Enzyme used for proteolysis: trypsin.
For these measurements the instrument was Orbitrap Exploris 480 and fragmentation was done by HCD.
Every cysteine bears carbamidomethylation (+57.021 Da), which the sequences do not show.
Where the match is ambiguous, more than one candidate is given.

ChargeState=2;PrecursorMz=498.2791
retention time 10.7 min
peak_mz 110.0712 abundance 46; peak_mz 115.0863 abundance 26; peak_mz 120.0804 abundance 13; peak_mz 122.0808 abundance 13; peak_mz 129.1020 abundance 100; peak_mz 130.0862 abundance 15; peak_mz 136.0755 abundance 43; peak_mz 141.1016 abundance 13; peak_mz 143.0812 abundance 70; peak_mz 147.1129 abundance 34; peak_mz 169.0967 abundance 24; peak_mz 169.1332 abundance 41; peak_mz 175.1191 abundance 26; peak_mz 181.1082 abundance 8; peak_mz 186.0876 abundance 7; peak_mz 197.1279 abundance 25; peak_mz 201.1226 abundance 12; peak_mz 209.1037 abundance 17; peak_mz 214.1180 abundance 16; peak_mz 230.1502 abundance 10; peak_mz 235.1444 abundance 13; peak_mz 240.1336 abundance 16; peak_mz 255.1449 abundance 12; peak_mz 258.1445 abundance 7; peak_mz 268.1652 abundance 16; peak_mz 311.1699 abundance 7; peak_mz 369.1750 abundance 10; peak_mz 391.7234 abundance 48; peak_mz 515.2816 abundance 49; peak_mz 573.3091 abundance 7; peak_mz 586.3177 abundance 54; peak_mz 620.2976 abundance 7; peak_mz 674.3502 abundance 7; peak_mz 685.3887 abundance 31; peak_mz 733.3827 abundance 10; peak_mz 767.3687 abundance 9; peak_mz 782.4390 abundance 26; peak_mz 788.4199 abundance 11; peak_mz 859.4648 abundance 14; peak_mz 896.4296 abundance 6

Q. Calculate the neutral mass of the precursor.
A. Taking the proton mass 1.00728 off the m/z and then multiplying by 2 gives 994.544 Da.

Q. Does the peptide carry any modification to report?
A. No, nothing to report.

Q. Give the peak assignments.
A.
- 147.1129: y1 +K
- 515.2816: y5
- 258.1445: y5^2+
- 586.3177: y6 +A
- 685.3887: y7 +V
- 782.4390: y8 +P
- 391.7234: y8^2+
- 143.0812: b2 +AA
- 214.1180: b3 +A
- 311.1699: b4 +P
- 129.1020: y1-H2O
- 130.0862: y1-NH3
- 115.0863: a2
- 141.1016: int. AP-CO
- 169.0967: int. AP
- 169.1332: int. PV-CO
- 197.1279: int. PV
- 240.1336: int. AAP
- 268.1652: int. APV
- 369.1750: int. PAAE

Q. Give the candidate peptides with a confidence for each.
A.
1) AAAPVAPAAEK (99%)

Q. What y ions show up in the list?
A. y1, y5, y6, y7 and y8.

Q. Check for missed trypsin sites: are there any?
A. No, none.

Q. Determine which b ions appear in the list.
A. b2, b3 and b4.

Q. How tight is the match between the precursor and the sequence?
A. The calculated value is m/z 498.2796, and the resulting error is -1.1 ppm.